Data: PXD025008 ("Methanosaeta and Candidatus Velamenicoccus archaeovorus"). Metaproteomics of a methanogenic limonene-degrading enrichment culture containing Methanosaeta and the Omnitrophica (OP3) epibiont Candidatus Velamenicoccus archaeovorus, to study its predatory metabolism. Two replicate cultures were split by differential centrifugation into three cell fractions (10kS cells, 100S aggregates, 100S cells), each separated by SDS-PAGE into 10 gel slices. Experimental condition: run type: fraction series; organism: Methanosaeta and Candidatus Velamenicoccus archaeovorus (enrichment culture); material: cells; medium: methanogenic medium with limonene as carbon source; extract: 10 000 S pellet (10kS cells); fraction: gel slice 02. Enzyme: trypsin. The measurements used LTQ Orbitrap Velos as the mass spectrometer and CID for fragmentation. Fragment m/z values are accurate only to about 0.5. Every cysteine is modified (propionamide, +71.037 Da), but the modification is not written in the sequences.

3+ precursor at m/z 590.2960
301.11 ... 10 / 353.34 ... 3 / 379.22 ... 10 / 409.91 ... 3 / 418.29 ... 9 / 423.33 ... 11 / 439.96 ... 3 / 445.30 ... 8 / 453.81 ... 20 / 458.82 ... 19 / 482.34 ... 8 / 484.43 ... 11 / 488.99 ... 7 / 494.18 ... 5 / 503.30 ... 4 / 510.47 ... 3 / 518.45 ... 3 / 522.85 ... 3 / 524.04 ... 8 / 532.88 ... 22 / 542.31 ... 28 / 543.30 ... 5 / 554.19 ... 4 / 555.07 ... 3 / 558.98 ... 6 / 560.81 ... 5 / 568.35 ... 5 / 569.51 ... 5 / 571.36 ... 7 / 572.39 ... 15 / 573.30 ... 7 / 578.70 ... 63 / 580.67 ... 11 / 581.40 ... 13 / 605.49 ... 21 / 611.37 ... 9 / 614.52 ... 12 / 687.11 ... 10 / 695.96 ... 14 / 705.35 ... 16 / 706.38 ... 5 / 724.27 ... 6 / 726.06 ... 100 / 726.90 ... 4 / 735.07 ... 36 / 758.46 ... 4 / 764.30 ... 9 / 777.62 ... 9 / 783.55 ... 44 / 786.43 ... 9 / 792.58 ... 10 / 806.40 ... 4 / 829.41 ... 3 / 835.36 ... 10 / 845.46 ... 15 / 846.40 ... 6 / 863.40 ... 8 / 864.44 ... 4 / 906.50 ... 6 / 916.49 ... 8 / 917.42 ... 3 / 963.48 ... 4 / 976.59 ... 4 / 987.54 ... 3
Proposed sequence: ANDPRPIAAGTYYGFR 99%
Modifications: none
Elemental formula: C80H117N23O23
Mass error: -1.7 ppm
Share of listed intensity explained: 62%
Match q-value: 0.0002
Explained peaks:
301.11 ... 10 b3 / 353.34 ... 3 unassigned / 379.22 ... 10 y3 / 409.91 ... 3 unassigned / 418.29 ... 9 b8++ / 423.33 ... 11 unassigned / 439.96 ... 3 unassigned / 445.30 ... 8 unassigned / 453.81 ... 20 b9++ / 458.82 ... 19 y8-H2O++ / 482.34 ... 8 b10++ / 484.43 ... 11 unassigned / 488.99 ... 7 unassigned / 494.18 ... 5 unassigned / 503.30 ... 4 y9++ / 510.47 ... 3 unassigned / 518.45 ... 3 unassigned / 522.85 ... 3 unassigned / 524.04 ... 8 unassigned / 532.88 ... 22 b11++ / 542.31 ... 28 y4 / 543.30 ... 5 y4 isotope / 554.19 ... 4 b5 / 555.07 ... 3 unassigned / 558.98 ... 6 unassigned / 560.81 ... 5 unassigned / 568.35 ... 5 unassigned / 569.51 ... 5 unassigned / 571.36 ... 7 unassigned / 572.39 ... 15 unassigned / 573.30 ... 7 unassigned / 578.70 ... 63 unassigned / 580.67 ... 11 unassigned / 581.40 ... 13 unassigned / 605.49 ... 21 b12-H2O++ / 611.37 ... 9 unassigned / 614.52 ... 12 b12++ / 687.11 ... 10 unassigned / 695.96 ... 14 b13++ / 705.35 ... 16 y5 / 706.38 ... 5 y5 isotope / 724.27 ... 6 unassigned / 726.06 ... 100 y13-H2O++ / 726.90 ... 4 unassigned / 735.07 ... 36 y13++ / 758.46 ... 4 unassigned / 764.30 ... 9 b7 / 777.62 ... 9 unassigned / 783.55 ... 44 y14-H2O++ / 786.43 ... 9 unassigned / 792.58 ... 10 y14++ / 806.40 ... 4 y6 / 829.41 ... 3 unassigned / 835.36 ... 10 b8 / 845.46 ... 15 y7-H2O / 846.40 ... 6 unassigned / 863.40 ... 8 y7 / 864.44 ... 4 y7 isotope / 906.50 ... 6 b9 / 916.49 ... 8 y8-H2O / 917.42 ... 3 unassigned / 963.48 ... 4 b10 / 976.59 ... 4 unassigned / 987.54 ... 3 unassigned